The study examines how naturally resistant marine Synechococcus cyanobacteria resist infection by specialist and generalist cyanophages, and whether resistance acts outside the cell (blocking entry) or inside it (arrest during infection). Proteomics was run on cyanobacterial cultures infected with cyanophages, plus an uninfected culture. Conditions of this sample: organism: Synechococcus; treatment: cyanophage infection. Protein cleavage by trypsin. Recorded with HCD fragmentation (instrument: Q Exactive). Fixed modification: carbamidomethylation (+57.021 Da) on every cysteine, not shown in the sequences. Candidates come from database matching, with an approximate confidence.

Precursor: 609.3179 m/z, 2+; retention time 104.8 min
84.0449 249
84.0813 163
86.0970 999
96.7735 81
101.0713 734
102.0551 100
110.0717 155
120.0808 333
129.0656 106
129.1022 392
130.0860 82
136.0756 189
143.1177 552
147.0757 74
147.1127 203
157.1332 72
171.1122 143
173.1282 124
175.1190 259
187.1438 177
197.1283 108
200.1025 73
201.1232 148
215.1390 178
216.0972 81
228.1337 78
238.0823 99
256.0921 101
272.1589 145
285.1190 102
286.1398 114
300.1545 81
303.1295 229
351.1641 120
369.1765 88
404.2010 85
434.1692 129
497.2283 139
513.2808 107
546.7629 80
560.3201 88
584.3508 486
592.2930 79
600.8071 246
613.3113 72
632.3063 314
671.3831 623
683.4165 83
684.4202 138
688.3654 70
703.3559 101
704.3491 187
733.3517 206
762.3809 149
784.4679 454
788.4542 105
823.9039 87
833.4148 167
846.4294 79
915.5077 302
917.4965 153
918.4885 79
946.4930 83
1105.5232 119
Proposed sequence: SSQMLSPIAQR
Chance of being right: 0.99
Modified residues: none; Calculated monoisotopic mass: 1216.6234 Da; Explained intensity: 42%; Bond coverage: 5 of 10; Measured neutral mass: 1216.621 Da; Order not shown by the fragments: S1-Q3, P7-Q10
Fragment matches: 84.04 (immonium Q-NH3) | 86.10 (immonium L/I) | 101.07 (immonium Q) | 147.08 (a2) | 175.12 (y1) | 285.12 (b3-H2O) | 303.13 (b3) | 434.17 (b4) | 513.28 (y9-H2O^2) | 584.35 (y5) | 600.81 (parent-NH3^2) | 671.38 (y6) | 784.47 (y7) | 915.51 (y8)